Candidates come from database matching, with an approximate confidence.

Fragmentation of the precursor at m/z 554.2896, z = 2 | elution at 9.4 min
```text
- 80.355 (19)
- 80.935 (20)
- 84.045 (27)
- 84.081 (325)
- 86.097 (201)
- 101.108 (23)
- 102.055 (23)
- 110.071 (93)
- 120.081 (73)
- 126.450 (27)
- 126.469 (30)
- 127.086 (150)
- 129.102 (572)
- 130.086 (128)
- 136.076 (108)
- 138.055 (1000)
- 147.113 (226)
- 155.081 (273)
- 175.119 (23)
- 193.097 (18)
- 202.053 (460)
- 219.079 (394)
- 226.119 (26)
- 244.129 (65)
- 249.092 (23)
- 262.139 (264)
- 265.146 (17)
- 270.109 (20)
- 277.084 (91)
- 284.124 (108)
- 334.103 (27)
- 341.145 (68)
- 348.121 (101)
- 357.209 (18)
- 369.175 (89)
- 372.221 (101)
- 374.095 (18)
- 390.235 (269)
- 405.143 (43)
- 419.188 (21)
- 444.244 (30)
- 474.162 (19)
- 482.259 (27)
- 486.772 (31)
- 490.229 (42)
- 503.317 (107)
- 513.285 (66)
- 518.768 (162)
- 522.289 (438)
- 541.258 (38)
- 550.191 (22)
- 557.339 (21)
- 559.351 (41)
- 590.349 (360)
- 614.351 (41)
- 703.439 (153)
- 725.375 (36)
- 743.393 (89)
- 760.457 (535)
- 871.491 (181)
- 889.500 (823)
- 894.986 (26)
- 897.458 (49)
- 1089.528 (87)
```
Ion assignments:
E-H2O immonium	84.045
K-NH3 immonium	84.081
L/I immonium	86.097
K immonium	101.108
E immonium	102.055
y1-H2O	129.102
y1-NH3	130.086
y1	147.113
b2-CH4SO	155.081
b2	219.079
y2-H2O	244.129
M(ox)E-CO internal	249.092
y2	262.139
M(ox)E internal	277.084
b3-CH4SO	284.124
b4-CH4SO	341.145
b3	348.121
y3-H2O	372.221
y3	390.235
b4	405.143
SIKD internal	444.244
y9-CH4SO++	486.772
y4	503.317
y9++	518.768
parent-CH4SO++	522.289
b6-CH4SO	541.258
y5	590.349
y6	703.439
y7	760.457
y8-H2O	871.491
y8	889.500
Sequences that fit:
  AM(ox)EGLSIKDK, probability 0.99
Molecular formula: C46H82N12O17S | Explained intensity: 69% | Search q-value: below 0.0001 | From protein: Globin-sensor domain-containing protein (SMACR_00294, A0A8S9A5U9) | Protein positions: 274-283 | Organism: Sordaria macrospora

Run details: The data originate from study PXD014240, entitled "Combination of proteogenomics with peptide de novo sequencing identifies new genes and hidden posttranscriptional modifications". The sample under study is from Sordaria macrospora. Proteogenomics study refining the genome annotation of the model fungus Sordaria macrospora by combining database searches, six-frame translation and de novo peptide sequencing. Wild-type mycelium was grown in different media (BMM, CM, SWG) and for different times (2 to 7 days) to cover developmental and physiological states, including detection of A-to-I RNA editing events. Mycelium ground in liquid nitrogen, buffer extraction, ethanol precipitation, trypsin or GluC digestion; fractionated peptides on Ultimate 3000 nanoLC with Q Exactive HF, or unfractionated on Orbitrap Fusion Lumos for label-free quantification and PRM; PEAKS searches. Proteolysis: trypsin.